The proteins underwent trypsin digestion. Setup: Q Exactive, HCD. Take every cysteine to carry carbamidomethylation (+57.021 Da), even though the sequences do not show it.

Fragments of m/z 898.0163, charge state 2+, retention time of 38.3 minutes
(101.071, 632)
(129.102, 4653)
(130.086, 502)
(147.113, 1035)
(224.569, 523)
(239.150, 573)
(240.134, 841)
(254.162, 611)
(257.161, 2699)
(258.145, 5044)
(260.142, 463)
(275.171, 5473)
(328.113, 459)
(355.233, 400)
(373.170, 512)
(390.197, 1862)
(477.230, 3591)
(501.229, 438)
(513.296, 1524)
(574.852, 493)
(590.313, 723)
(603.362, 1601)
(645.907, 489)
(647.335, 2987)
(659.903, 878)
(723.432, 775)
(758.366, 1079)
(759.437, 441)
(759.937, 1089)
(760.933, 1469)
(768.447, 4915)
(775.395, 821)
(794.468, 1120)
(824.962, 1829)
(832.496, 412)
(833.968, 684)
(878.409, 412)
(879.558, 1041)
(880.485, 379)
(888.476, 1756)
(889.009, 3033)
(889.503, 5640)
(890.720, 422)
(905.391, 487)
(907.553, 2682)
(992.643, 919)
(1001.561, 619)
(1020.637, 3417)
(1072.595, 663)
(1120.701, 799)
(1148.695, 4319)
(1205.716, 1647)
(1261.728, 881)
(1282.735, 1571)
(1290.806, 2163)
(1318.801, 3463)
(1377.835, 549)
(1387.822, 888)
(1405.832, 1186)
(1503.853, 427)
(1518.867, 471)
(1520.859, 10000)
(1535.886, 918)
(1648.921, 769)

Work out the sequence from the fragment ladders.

Precursor m/z 898.0163, charge 2+, neutral mass 1794.018 Da.

y series, read from the C-terminus, beginning at water plus a proton (19.018):
y1 147.113: +128.095 = K
y2 275.171: +128.058 = Q
y3 390.197: +115.026 = D
y4 477.230: +87.033 = S
y5 590.313: +113.083 = L/I
y6 647.335: +57.022 = G
y7 775.395: +128.060 = Q
y8 888.476: +113.081 = L/I
y9 1001.561: +113.085 = L/I
y10 1072.595: +71.034 = A
y12 1282.735: +210.140 = perhaps L/I + P (order unknown)
y14 1535.886: +253.151 = perhaps P + R (order unknown)
The gap from the last y ion to the whole peptide (MH+) is 259.14, which corresponds to perhaps K + M (order unknown)

Starting from a proton (1.007), the b series reads from the N-terminus:
b2 260.142: +259.135 = perhaps K + M (order unknown)
b4 513.296: +253.154 = perhaps P + R (order unknown)
b6 723.432: +210.136 = perhaps L/I + P (order unknown)
b7 794.468: +71.036 = A
b8 907.553: +113.085 = L/I
b9 1020.637: +113.084 = L/I
b10 1148.695: +128.058 = Q
b11 1205.716: +57.021 = G
b12 1318.801: +113.085 = L/I
b13 1405.832: +87.031 = S
b14 1520.859: +115.027 = D
b15 1648.921: +128.062 = Q
Spacing between the final b ion and MH+ minus water: 128.09 = K

From these steps alone: [259.135][253.154][210.136]ALLQGLSDQK. L is written for L/I.

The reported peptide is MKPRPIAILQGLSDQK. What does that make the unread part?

259.135: MK, 259.135 by calculation
253.154: PR, 253.154 by calculation
210.136: PI, 210.137 by calculation
Its calculated mass is 1794.019 Da, and the precursor gives 1794.018.

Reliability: 0.99
Peak annotations:
- 101.071: immonium Q
- 129.102: y1-18
- 130.086: y1-17
- 147.113: y1
- 254.162: PR internal
- 257.161: y2-18
- 258.145: y2-17
- 260.142: b2
- 275.171: y2
- 355.233: ILQ internal
- 373.170: y3-17
- 390.197: y3
- 477.230: y4
- 513.296: b4
- 574.852: b10^2
- 590.313: y5
- 603.362: b11^2
- 647.335: y6
- 659.903: b12^2
- 723.432: b6
- 758.366: y7-17
- 759.437: y14-18^2
- 759.937: y14-17^2
- 760.933: b14^2
- 768.447: y14^2
- 775.395: y7
- 794.468: b7
- 824.962: b15^2
- 832.496: y15^2
- 879.558: a8
- 888.476: y8
- 889.009: parent-18^2
- 889.503: parent-17^2
- 907.553: b8
- 992.643: a9
- 1001.561: y9
- 1020.637: b9
- 1072.595: y10
- 1120.701: a10
- 1148.695: b10
- 1205.716: b11
- 1282.735: y12
- 1290.806: a12
- 1318.801: b12
- 1377.835: a13
- 1387.822: b13-18
- 1405.832: b13
- 1518.867: y14-17
- 1520.859: b14
- 1535.886: y14
- 1648.921: b15